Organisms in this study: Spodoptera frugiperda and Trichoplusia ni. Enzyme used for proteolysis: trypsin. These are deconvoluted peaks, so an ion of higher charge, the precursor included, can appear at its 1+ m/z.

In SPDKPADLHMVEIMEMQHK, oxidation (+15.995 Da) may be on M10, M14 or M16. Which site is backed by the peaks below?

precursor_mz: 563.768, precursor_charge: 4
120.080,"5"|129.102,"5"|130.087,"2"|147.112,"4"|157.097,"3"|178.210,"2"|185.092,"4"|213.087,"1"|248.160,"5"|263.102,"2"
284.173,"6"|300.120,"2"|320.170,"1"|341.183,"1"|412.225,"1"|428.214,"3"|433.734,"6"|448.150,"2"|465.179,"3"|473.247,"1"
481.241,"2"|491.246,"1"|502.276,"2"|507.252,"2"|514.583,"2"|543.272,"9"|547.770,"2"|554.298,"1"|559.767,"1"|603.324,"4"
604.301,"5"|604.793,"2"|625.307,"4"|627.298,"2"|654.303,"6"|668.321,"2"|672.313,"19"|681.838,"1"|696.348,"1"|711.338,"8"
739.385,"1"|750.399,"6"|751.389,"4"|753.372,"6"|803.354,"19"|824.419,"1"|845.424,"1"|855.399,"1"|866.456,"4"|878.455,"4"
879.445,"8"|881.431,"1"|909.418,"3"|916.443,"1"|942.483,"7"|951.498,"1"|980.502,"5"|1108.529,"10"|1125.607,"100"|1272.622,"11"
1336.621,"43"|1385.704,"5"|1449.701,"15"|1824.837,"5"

The site is M10, that is, SPDKPADLHM(ox)VEIMEMQHK. For y6+ at 803.354, b12+ at 1336.621 and b13+ at 1449.701, M10 gives a match and placement on M14 gives none. For y5+ at 672.313, y6+ at 803.354 and b12+ at 1336.621, M10 gives a match and placement on M16 gives none.

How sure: 0.99
Identified fragments:
147.112 → y1+
284.173 → y2+
412.225 → y3+
543.272 → y4+
672.313 → y5+
803.354 → y6+
916.443 → y7+
514.583 → y12+++
1824.837 → y15+
185.092 → b2+
300.120 → b3+
428.214 → b4+
711.338 → b7+
824.419 → b8+
481.241 → b9++
1108.529 → b10+
604.301 → b11++
1336.621 → b12+
1449.701 → b13+
855.399 → b15++
129.102 → y1-H2O+
130.087 → y1-NH3+
654.303 → y5-H2O+
507.252 → b5-H2O+
1272.622 → b12-CH4SO+
1385.704 → b13-CH4SO+
157.097 → a2+
547.770 → parent-CH4SO++++
213.087 → internal PD
341.183 → internal PDK